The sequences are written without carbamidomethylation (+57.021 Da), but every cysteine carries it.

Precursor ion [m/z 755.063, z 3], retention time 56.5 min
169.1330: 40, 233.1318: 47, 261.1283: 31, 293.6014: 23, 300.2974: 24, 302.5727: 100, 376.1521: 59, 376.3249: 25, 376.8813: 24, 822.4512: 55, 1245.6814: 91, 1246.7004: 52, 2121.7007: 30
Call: M[Oxidation]LDLAANATTPVQVAAHDAPIK
Reliability: 0.60
Next best: none
Peak assignments:
m/z 233.13: a2
m/z 261.13: b2
m/z 376.15: b3
m/z 822.45: y8
m/z 1245.68: y12

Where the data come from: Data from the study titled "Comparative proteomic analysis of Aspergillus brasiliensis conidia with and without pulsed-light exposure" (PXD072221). Origin (species): Aspergillus brasiliensis CBS 101740. Conditions of this sample: strain: CBS 101740; material: conidia; treatment: untreated control; dose: 0 J/cm2. The proteins had been digested by trypsin. Measured on Q Exactive HF.